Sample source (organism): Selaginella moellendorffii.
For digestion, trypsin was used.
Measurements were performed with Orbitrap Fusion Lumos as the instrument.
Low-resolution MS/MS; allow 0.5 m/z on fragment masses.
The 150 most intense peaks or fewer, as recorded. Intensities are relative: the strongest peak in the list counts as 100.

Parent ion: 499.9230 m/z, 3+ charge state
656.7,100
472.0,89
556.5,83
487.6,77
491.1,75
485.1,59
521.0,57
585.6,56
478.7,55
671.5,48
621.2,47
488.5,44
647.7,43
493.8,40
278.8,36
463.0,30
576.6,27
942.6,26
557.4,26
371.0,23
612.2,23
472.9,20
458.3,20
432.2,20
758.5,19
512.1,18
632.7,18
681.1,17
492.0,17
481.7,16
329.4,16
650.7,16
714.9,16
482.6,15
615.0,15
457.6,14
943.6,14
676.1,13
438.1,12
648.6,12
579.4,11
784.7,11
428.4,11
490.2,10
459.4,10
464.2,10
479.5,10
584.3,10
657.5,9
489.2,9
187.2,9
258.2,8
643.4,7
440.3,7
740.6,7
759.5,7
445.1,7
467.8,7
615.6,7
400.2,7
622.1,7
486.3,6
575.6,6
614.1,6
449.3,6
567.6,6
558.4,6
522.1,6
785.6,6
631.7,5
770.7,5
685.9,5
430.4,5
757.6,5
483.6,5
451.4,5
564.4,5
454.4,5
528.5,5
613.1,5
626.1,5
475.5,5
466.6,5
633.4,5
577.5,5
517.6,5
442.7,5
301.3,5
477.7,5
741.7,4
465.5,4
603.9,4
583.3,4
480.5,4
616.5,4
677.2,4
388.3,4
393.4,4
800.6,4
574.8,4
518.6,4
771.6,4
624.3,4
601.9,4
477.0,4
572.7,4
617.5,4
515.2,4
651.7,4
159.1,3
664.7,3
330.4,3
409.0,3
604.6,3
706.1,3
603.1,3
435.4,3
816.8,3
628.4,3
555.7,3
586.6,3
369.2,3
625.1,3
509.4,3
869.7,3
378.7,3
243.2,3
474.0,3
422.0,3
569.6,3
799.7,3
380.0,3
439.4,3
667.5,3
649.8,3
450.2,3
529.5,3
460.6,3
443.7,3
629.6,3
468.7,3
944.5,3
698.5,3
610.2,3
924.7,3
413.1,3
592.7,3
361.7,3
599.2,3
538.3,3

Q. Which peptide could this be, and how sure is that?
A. GEAAEGKDPSPAALGK 99%

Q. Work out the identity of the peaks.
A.
  656.7 y14++
  472.0 b10++
  556.5 y6
  521.0 y11++
  585.6 y12++
  621.2 y13++
  647.7 b14++ or y14-H2O++
  278.8 y6++
  463.0 b10-H2O++
  576.6 y12-H2O++
  942.6 b10
  557.4 y6 isotope
  371.0 y8++ or b8-H2O++
  458.3 b5
  758.5 b8
  329.4 b4
  943.6 b10 isotope
  428.4 y9++ or b9++
  187.2 b2
  258.2 b3
  740.6 y8
  759.5 b8 isotope
  741.7 y8 isotope
  388.3 y4
  515.2 b6

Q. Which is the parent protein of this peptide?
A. LHC-related protein (LIL3_1, D8S1R5), residues 51 to 66 (not unique: other genes encoding it, 1).

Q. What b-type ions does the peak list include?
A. b2, b3, b4, b5, b6, b8 and b10.

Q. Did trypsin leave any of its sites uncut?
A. 1, namely after K7.